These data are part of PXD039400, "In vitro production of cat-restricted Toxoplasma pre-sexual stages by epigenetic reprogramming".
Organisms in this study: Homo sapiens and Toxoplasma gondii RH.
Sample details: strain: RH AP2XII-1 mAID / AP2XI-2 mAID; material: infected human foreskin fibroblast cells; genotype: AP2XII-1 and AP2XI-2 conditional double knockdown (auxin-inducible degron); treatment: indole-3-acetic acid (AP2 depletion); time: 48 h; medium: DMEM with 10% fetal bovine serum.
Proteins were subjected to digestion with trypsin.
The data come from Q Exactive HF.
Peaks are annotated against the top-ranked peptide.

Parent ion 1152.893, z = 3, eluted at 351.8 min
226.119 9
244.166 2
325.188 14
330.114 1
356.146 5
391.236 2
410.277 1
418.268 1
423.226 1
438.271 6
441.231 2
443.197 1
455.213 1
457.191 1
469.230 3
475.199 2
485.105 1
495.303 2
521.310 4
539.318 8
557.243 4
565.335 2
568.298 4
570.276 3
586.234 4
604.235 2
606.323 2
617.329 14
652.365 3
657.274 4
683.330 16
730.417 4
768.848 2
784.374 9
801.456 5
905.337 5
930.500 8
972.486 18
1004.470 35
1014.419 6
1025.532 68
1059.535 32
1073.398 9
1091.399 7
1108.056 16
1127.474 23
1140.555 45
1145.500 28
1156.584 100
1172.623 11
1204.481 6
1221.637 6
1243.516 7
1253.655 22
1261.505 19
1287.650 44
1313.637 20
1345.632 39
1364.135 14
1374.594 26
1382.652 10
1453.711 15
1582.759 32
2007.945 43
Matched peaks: y4 at 418.268, y5 at 565.335, y6 at 652.365, y9 at 1025.532, y10 at 1140.555, y11 at 1253.655, y14 at 1582.759, y19^2+ at 1059.535, y20^2+ at 1108.056, y21^2+ at 1156.584, b11 at 1145.500, y12-NH3^2+ at 683.330, b11-H2O at 1127.474, int. PPID at 423.226, int. EIDP at 455.213, int. PPPPID at 617.329
Top candidate: NETGSLEDEGLPPPPIDIAEEIDPEFSFASLK
Assignment confidence: 90%
Modified residues: none | Elemental formula: C154H234N34O56 | Bonds covered: 10 of 31 | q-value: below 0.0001 | Measured neutral mass: 3455.657 Da | Order not fixed by the main ion series: N1-L11, P14-I18, A19-E21, P24-F26, A29-K32